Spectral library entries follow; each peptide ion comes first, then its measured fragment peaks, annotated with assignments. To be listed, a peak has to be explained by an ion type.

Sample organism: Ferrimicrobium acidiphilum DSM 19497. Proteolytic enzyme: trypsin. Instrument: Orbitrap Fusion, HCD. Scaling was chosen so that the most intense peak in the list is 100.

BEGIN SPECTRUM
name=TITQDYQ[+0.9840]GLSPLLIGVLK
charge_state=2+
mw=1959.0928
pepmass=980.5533
Peak m/z	relative abundance	ion
187.144	46.6	a2+
215.139	33.4	b2+
230.114	23.1	internal TQ
260.199	13.0	y2+
298.177	11.2	b3-H2O+
316.188	11.3	b3+
345.142	44.8	internal TQD
416.288	55.5	y4+
508.203	8.7	internal TQDY
529.374	31.2	y5+
541.266	9.2	b5-H2O+
559.274	13.3	b5+
642.456	17.6	y6+
704.329	9.5	b6-H2O+
833.372	8.6	b7-H2O+
852.596	79.0	y8+
890.383	8.2	b8-H2O+
908.397	8.9	b8+
939.627	93.2	y9+
1052.716	19.5	y10+
1109.734	100.0	y11+
1238.776	66.5	y12+
1401.836	45.3	y13+
1516.871	58.7	y14+
1627.919	7.8	y15-NH3+
1745.971	13.5	y16+
END SPECTRUM
Confidence in the match: 99%